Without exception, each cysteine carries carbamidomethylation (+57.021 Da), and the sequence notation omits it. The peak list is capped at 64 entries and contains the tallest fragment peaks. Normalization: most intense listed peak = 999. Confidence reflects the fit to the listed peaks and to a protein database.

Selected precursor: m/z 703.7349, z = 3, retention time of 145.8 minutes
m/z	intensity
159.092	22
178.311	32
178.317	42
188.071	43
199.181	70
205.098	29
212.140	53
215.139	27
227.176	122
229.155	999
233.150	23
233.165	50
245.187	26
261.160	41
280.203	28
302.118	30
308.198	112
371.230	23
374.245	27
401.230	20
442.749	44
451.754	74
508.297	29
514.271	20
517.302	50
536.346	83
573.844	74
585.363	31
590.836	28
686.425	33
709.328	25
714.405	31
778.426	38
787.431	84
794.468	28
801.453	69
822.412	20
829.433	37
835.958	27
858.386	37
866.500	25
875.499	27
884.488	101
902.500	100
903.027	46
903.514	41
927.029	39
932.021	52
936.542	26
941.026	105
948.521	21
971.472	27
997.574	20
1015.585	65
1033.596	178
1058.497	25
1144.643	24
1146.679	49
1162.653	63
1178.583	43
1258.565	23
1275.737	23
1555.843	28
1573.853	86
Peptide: KELTLEDLKITGTMPPLPL
Posterior probability: 90%
Modified residues: none | Monoisotopic mass: 2108.1803 Da | Error: +1.2 ppm | Share of listed intensity explained: 48% | Backbone bonds with an ion: 8 of 18 | From protein: Monocyte differentiation antigen CD14 (CD14, P08571) | Location: 119-137 | Organism: Homo sapiens | Residues whose order the peaks leave open: K1-L3, T4-L5, L8-M14, P18-L19
Peak labels: 215.139 [int(LT)] | 229.155 [y2] | 308.198 [int(PPL)] | 371.230 [b3] | 536.346 [y5] | 585.363 [b5] | 714.405 [b6] | 778.426 [b14-H2O^2+] | 787.431 [b14^2+] | 829.433 [b7] | 835.958 [b15^2+] | 884.488 [b16^2+] | 932.021 [b17-H2O^2+] | 941.026 [b17^2+] | 1555.843 [b14-H2O] | 1573.853 [b14]

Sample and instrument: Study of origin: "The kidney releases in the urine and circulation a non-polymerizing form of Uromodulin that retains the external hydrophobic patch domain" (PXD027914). The origin of the sample is Homo sapiens. Sample details: method: Orbitrap Fusion Lumos, chymotrypsin digest, EThcD. Protease: chymotrypsin. The peptide ions were fragmented by HCD.